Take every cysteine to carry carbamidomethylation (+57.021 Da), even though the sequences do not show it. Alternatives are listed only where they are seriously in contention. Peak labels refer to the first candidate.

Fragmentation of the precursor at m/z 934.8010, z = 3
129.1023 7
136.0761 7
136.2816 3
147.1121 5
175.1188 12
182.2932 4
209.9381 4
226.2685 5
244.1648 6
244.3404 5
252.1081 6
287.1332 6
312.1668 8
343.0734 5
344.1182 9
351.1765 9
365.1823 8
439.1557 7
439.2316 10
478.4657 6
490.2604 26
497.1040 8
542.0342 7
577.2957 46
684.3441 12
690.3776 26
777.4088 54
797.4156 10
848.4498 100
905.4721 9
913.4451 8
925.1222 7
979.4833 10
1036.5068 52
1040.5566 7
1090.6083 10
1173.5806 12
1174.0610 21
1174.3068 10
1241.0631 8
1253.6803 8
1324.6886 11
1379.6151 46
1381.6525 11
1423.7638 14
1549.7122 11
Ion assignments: 175.1188 y1 +R, 490.2604 y4 +SVE, 577.2957 y5 +S, 690.3776 y6 +L, 777.4088 y7 +S, 848.4498 y8 +A, 979.4833 y9 +M, 1036.5068 y10 +G, 1379.6151 y14, 1549.7122 y16 +AV, 1173.5806 y23++, 1090.6083 b12, 1253.6803 b13 +Y, 1324.6886 b14 +A, 1423.7638 b15 +V, 287.1332 y2-NH3, 439.2316 b6-H2O, 252.1081 NH internal, 344.1182 GGND internal, 351.1765 VNH internal, 136.0761 immonium Y
Rank 1: GGVGSVALVNHVYAVGGNDGMASLSSVER
Match probability: 90%
Lower-ranked matches: none
Monoisotopic mass: 2801.3766 Da
Mass error: +1.6 ppm
Intensity explained: 72%
Bond coverage: 13 of 28
From protein: Kelch-like protein 8 (KLHL8, Q9P2G9)
Precursor neutral mass: 2801.381 Da
Order taken from the database: G1-V6, A7-V12, G16-D19, S26-E28

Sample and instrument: Origin (species): Homo sapiens. Digestion of the proteins employed trypsin. Which fragmentation method? HCD.